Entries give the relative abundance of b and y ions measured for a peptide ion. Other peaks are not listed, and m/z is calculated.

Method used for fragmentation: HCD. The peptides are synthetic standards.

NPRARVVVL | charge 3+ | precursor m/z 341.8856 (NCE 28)
132.102,53 "y1"; 231.170,2 "y2";
298.175,27 "b5(2+)"; 347.709,31 "b6(2+)";
397.243,100 "b7(2+)"; 446.777,40 "b8(2+)";
455.303,7 "y8(2+)"; 595.342,2 "b5";
793.479,9 "b7"

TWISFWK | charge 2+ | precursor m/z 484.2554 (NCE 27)
147.113,7 "y1"; 288.134,54 "b2";
333.192,16 "y2"; 401.218,2 "b3";
433.732,6 "y6(2+)"; 480.261,6 "y3";
567.293,35 "y4"; 680.377,100 "y5";
866.456,9 "y6"

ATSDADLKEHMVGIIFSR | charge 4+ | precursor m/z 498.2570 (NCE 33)
173.092,22 "b2"; 175.119,15 "y1";
205.113,1 "y3(2+)"; 261.655,3 "y4(2+)";
262.151,16 "y2"; 375.151,3 "b4";
409.219,66 "y3"; 522.303,52 "y4";
530.292,8 "y9(2+)"; 534.751,6 "b10(2+)";
539.292,2 "y14(3+)"; 594.813,4 "y10(2+)";
600.272,4 "b11(2+)"; 606.645,9 "y16(3+)";
635.388,12 "y5"; 640.328,3 "y17(3+)";
658.861,11 "y11(2+)"; 678.317,4 "b13(2+)";
692.409,100 "y6"; 715.403,16 "y12(2+)";
772.916,11 "y13(2+)"; 791.477,47 "y7";
808.435,18 "y14(2+)"; 865.948,9 "y15(2+)";
922.518,16 "y8"; 1059.577,13 "y9";
1188.619,7 "y10"

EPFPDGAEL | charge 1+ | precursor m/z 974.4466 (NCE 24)
586.251,5 "b5"; 601.283,100 "y6";
714.309,16 "b7"; 748.351,27 "y7";
843.352,15 "b8"; 845.404,5 "y8"

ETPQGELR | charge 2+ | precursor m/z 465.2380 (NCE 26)
175.119,2 "y1"; 231.098,5 "b2";
288.203,4 "y2"; 301.666,1 "y5(2+)";
350.193,100 "y6(2+)"; 400.717,2 "y7(2+)";
417.246,1 "y3"; 474.267,18 "y4";
602.326,8 "y5"; 699.378,29 "y6"

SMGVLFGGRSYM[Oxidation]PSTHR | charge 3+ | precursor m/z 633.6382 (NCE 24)
175.119,10 "y1"; 219.080,10 "b2";
276.101,16 "b3"; 375.170,18 "b4";
488.254,7 "b5"; 597.310,12 "y5";
604.285,7 "y10(2+)"; 635.322,3 "b6";
706.330,71 "y12(2+)"; 762.872,89 "y13(2+)";
812.407,14 "y14(2+)"; 840.917,100 "y15(2+)";
906.438,4 "y16(2+)"; 992.498,4 "b10"

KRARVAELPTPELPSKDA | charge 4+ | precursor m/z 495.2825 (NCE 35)
205.082,2 "y2"; 259.134,37 "y5(2+)";
271.168,1 "b7(3+)"; 285.203,1 "b2";
308.863,1 "b8(3+)"; 315.676,2 "y6(2+)";
333.177,14 "y3"; 341.214,3 "b9(3+)";
341.727,1 "b6(2+)"; 374.896,3 "b10(3+)";
406.248,19 "b7(2+)"; 407.247,2 "b11(3+)";
420.209,15 "y4"; 428.724,13 "y8(2+)";
450.261,1 "b12(3+)"; 462.791,49 "b8(2+)";
511.317,7 "b9(2+)"; 517.262,73 "y5";
561.841,71 "b10(2+)"; 610.367,2 "b11(2+)";
617.343,1 "y17(3+)"; 630.346,12 "y6";
630.358,12 "b17(3+)"; 674.888,100 "b12(2+)";
731.430,6 "b13(2+)"; 759.388,2 "y7";
811.490,1 "b7"; 856.441,4 "y8";
924.574,1 "b8"

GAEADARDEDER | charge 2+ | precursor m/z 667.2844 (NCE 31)
129.066,4 "b2"; 175.119,21 "y1";
258.108,5 "b3"; 304.162,100 "y2";
419.188,3 "y3"; 445.702,43 "y7(2+)";
538.734,7 "y9(2+)"; 548.231,6 "y4";
671.311,3 "b7"; 786.338,9 "b8";
915.380,3 "b9"; 1030.407,81 "b10";
1159.450,9 "b11"

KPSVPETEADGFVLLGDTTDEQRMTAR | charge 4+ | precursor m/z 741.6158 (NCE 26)
175.119,7 "y1"; 226.155,2 "b2";
412.255,15 "b4"; 434.724,2 "b8(2+)";
446.227,3 "y7(2+)"; 554.264,3 "y9(2+)";
556.267,3 "b11(2+)"; 604.788,11 "y10(2+)";
629.801,7 "b12(2+)"; 662.302,13 "y11(2+)";
679.335,9 "b13(2+)"; 690.812,100 "y12(2+)";
735.877,3 "b14(2+)"; 739.398,3 "b7";
747.354,55 "y13(2+)"; 792.419,3 "b15(2+)";
803.896,53 "y14(2+)"; 853.431,22 "y15(2+)";
913.436,5 "y25(3+)"; 926.965,5 "y16(2+)";
939.478,4 "b9"; 955.475,11 "y17(2+)";
1012.989,5 "y18(2+)"; 1048.507,3 "y19(2+)";
1054.505,3 "b10"; 1111.527,8 "b11";
1165.555,2 "b22(2+)"; 1258.595,8 "b12";
1357.663,4 "b13"